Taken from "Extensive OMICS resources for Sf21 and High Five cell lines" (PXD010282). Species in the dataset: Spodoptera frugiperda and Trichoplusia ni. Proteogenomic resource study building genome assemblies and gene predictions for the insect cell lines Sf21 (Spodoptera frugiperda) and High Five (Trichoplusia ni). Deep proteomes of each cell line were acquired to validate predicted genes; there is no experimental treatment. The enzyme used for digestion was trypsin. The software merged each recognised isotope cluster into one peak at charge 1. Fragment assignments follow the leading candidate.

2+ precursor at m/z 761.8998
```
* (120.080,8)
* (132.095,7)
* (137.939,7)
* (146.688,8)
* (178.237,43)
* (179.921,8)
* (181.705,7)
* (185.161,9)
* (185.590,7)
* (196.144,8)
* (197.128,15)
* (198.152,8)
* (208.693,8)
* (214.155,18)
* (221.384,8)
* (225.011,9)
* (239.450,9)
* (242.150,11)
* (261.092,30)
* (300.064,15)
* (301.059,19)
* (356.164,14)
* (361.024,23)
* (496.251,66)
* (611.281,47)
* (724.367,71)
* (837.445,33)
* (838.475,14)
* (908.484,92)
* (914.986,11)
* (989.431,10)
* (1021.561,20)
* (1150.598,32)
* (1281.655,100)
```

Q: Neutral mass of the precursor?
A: It is 1521.785 Da, since (m/z − 1.00728) × 2 gives that value.

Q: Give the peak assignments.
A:
ion	m/z
y4	496.251
y5 +N[Deamidated]	611.281
y6 +I	724.367
y7 +I	837.445
y8 +A	908.484
y9 +L	1021.561
y10 +E	1150.598
y11 +M	1281.655
b2 +QL	242.150
b3-NH3	356.164
a2	214.155
ME internal	261.092

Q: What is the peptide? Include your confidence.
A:
#1 QLMELAIIN[Deamidated]GTYR (almost certain, 99%)

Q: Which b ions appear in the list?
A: b2.